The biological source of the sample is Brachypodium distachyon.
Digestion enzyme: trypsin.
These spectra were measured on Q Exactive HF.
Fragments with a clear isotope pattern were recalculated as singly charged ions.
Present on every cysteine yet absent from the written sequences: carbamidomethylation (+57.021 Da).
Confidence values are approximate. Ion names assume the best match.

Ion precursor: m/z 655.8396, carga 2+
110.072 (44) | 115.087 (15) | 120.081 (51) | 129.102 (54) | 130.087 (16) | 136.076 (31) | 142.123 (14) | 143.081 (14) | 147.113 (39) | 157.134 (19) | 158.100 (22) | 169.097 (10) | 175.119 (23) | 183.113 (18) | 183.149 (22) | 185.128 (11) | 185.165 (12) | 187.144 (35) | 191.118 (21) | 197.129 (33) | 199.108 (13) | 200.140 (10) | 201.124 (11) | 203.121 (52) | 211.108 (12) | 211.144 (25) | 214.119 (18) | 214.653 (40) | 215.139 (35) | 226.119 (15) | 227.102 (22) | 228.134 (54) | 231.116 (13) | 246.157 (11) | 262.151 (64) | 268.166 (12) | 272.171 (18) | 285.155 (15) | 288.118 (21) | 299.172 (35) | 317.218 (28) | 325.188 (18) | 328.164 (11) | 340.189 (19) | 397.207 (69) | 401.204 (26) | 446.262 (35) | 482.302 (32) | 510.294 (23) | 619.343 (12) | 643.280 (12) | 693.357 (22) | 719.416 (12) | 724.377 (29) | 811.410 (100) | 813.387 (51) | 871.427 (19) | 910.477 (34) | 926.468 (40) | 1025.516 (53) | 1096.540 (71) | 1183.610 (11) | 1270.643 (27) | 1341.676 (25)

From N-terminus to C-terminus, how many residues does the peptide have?
The peptide has 12 residues.

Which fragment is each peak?
immonium F 120.081, y1 175.119, a2 187.144, b2-H2O 197.129, b2 215.139, b3-H2O 268.166, y2 272.171, internal TAD 288.118, y7-H2O++ 397.207, b4 401.204, y6 724.377, y7 811.410, y8 910.477, y10 1096.540

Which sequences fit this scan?
1) LTADVSSAFFPR (confidence 0.99)

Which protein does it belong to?
acylaminoacyl-peptidase (LOC100824207, A0A0Q3LWL4), residues 381 to 392.